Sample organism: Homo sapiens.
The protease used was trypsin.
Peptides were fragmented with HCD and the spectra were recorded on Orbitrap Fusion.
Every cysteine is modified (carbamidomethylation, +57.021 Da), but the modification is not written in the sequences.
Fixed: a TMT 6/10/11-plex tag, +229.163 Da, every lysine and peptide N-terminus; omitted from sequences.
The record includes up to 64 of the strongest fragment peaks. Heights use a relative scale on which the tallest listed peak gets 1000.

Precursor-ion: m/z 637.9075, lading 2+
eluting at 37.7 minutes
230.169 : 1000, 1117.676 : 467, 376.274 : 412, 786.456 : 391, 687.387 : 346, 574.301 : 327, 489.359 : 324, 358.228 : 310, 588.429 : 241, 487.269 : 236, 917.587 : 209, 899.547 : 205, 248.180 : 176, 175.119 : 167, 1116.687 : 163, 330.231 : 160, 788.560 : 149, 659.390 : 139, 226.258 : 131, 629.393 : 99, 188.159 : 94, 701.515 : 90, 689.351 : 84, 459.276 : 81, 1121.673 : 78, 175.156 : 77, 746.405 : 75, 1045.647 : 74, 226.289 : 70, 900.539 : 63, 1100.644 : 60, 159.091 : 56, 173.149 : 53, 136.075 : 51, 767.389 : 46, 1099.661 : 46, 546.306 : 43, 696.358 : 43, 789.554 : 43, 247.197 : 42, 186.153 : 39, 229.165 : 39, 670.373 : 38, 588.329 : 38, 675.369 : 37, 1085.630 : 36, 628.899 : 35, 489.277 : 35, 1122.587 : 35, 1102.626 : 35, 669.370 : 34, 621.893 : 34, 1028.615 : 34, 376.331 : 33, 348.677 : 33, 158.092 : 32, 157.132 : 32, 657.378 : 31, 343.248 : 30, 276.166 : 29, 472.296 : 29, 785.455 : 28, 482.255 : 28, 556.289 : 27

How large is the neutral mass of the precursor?
1273.800 Da, calculated as (m/z − 1.00728) × 2.

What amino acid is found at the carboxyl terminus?
Lysine (K).

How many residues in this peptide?
Residues: 7.

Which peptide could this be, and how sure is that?
- QESIVLK	confident, 98%

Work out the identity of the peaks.
230.169: tag ion
330.231: a1
358.228: b1
376.274: y1
459.276: a2
487.269: b2
489.359: y2
546.306: a3
556.289: b3-H2O
574.301: b3
588.429: y3
628.899: prec-H2O²⁺
629.393: prec-NH3²⁺
659.390: a4
669.370: b4-H2O
687.387: b4
701.515: y4
786.456: b5
899.547: b6
917.587: y6

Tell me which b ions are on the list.
b1, b2, b3, b4, b5 and b6.